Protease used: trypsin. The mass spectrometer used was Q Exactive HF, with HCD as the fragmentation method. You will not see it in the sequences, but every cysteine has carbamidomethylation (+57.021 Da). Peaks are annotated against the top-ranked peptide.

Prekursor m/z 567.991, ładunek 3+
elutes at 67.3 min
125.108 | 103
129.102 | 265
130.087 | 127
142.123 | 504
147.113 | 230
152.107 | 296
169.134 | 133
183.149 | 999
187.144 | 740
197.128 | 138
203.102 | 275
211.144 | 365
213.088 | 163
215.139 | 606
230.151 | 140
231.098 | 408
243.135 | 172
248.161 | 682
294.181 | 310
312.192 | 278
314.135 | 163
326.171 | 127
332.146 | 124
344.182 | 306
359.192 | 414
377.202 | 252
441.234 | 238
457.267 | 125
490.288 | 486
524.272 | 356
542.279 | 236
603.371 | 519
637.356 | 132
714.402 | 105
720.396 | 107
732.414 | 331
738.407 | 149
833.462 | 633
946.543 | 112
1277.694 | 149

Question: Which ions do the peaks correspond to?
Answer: 183.149: PI-CO internal | 187.144: a2 | 248.161: y2 | 833.462: y7 | 215.139: b2 | 603.371: y5 | 490.288: y4 | 359.192: y3-H2O | 231.098: TE internal | 211.144: PI internal | 732.414: y6 | 294.181: b3-H2O | 344.182: ITE internal | 312.192: b3 | 203.102: TE-CO internal | 129.102: y1-H2O | 377.202: y3 | 441.234: PITE internal | 542.279: PITET internal | 147.113: y1 | 243.135: EL internal | 314.135: TET-H2O internal | 213.088: TE-H2O internal | 738.407: b7-H2O | 1277.694: y11 | 230.151: y2-H2O | 197.128: b2-H2O | 637.356: b6-H2O | 326.171: ITE-H2O internal | 130.087: y1-NH3 | 457.267: LTEL internal | 332.146: TET internal | 946.543: y8 | 714.402: y6-H2O

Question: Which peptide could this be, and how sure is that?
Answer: LTPITETLTELLETK (near certain)

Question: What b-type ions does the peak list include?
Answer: b2 and b3.

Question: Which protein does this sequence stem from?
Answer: DUF3516 domain-containing protein (OGH68_04570, A0ABY6I1G1), residues 233 to 247.